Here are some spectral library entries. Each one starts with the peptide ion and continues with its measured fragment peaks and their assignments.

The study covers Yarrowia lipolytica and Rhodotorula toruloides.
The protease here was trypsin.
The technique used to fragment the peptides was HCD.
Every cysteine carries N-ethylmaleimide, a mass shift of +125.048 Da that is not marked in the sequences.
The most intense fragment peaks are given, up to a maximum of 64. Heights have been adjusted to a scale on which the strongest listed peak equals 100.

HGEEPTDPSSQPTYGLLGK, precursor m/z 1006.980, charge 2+
<peaks>
(110.070 12%) "Imm-H"
(111.883 9%)
(111.893 5%)
(111.939 3%)
(129.101 4%) "y1-H2O"
(136.076 2%) "Imm-Y"
(138.625 3%)
(147.112 4%) "y1"
(178.321 4%)
(186.122 3%) "y2-H2O"
(195.087 18%) "b2"
(204.133 20%) "y2"
(306.118 8%) "b3-H2O"
(314.133 5%) "int(PTD)"
(317.217 19%) "y3"
(324.129 16%) "b3"
(334.176 2%) "int(YGL)"
(400.182 2%) "int(PSSQ)"
(419.192 5%) "int(PTYG)"
(425.174 6%) "a4"
(430.302 5%) "y4"
(435.161 3%) "b4-H2O"
(453.172 50%) "b4"
(487.323 15%) "y5"
(532.272 3%) "int(PTYGL)"
(629.241 3%)
(645.363 3%) "int(PTYGLL)"
(650.387 8%) "y6"
(651.272 5%) "b6"
(713.312 3%)
(748.288 9%) "b7-H2O"
(754.820 4%) "b14-H2O++"
(766.298 100%) "b7"
(780.896 7%) "y15++"
(783.326 2%) "b15-H2O++"
(792.332 11%) "b15++"
(830.477 3%) "y8-H2O"
(848.485 40%) "y8"
(848.876 3%) "b16++"
(931.448 2%)
(938.445 3%) "y18++"
(950.386 3%) "b9"
(976.547 3%) "y9"
(997.975 24%) "p-H2O++"
(1019.402 3%) "b10-H2O"
(1037.417 5%) "b10"
(1044.534 4%)
(1054.445 2%)
(1063.575 4%) "y10"
(1147.463 11%) "b11-H2O"
(1165.473 33%) "b11"
(1229.646 3%) "y12-H2O"
(1247.660 96%) "y12"
(1345.569 3%) "b13-H2O"
(1362.689 5%) "y13"
(1363.580 6%) "b13"
(1526.625 7%) "b14"
(1542.781 2%) "y15-H2O"
(1560.783 27%) "y15"
(1583.656 6%) "b15"
(1689.829 7%) "y16"
(1696.739 9%) "b16"
(1809.821 6%) "b17"
(1818.876 4%) "y17"
</peaks>
Match probability: 0.99

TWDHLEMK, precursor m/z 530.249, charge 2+
<peaks>
(110.071 11%) "Imm-H"
(120.080 7%)
(129.065 13%)
(129.102 22%) "y1-H2O"
(130.065 6%)
(130.086 12%) "y1-NH3"
(132.080 9%)
(136.075 5%)
(147.112 25%) "y1"
(159.091 6%) "Imm-W"
(175.119 8%)
(178.322 6%)
(185.164 8%)
(187.086 9%)
(199.180 4%)
(213.160 4%)
(227.102 6%)
(251.150 4%) "int(HL)"
(253.093 6%) "int(DH)"
(260.139 63%) "a2"
(278.153 41%) "y2"
(286.149 4%)
(288.134 27%) "b2"
(302.113 5%) "int(WD)"
(303.177 12%)
(340.187 4%)
(343.696 5%)
(356.717 5%)
(366.179 7%) "int(DHL)"
(386.686 5%) "y6++"
(389.187 5%) "y3-H2O"
(403.162 8%) "b3"
(407.198 9%) "y3"
(419.726 4%)
(437.275 6%)
(451.719 5%)
(471.214 10%) "y7-NH3++"
(479.727 25%) "y7++"
(495.221 14%) "int(DHLE)"
(511.770 4%)
(512.233 8%)
(520.279 12%) "y4"
(521.246 25%) "p-H2O++"
(540.219 7%) "b4"
(626.259 8%)
(629.327 4%)
(644.251 4%)
(653.306 12%) "b5"
(657.339 26%) "y5"
(686.383 10%)
(703.364 8%)
(711.419 6%)
(712.424 8%)
(718.310 5%)
(754.356 10%) "y6-H2O"
(757.334 4%)
(764.336 7%) "b6-H2O"
(772.365 100%) "y6"
(782.346 40%) "b6"
(816.442 6%)
(847.350 7%)
(885.388 6%) "a7"
(913.388 12%) "b7"
(958.442 11%) "y7"
</peaks>
Match probability: 0.99

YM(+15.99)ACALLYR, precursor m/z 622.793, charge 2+
<peaks>
(110.071 1%)
(120.080 3%)
(136.075 20%) "Imm-Y"
(143.117 3%)
(147.113 2%)
(147.669 1%)
(159.091 2%)
(175.118 5%) "y1"
(178.318 3%)
(187.070 1%)
(191.086 1%) "int(M(+15.99)A-CO)"
(199.180 3%) "int(LL-CO)"
(201.125 1%)
(219.080 2%) "int(M(+15.99)A)"
(219.112 5%)
(224.109 1%)
(227.173 1%) "int(LL)"
(230.080 51%)
(230.107 2%)
(234.122 1%)
(247.106 10%) "b2-CH4SO"
(286.139 2%)
(294.078 2%)
(311.105 15%) "b2"
(318.144 3%) "b3-CH4SO"
(338.182 5%) "y2"
(340.410 1%)
(354.220 1%)
(372.233 2%)
(381.211 1%)
(382.142 6%) "b3"
(382.216 2%)
(399.221 2%)
(438.228 1%)
(439.236 2%)
(451.265 7%) "y3"
(474.283 1%)
(491.782 3%)
(509.262 4%) "y8-CH4SO++"
(541.261 5%) "y8++"
(558.300 2%)
(564.348 6%) "y4"
(590.795 20%) "p-CH4SO++"
(591.267 2%)
(604.281 2%)
(609.296 2%)
(610.200 1%) "b4"
(613.317 1%)
(631.264 2%)
(635.387 11%) "y5"
(643.822 2%)
(775.430 1%)
(794.314 1%) "b6"
(795.367 3%)
(832.457 2%)
(863.443 28%) "y6"
(871.231 1%)
(934.480 100%) "y7"
(944.471 2%)
(1017.515 6%) "y8-CH4SO"
(1018.538 3%)
(1062.671 1%)
(1081.514 9%) "y8"
</peaks>
Match probability: 0.99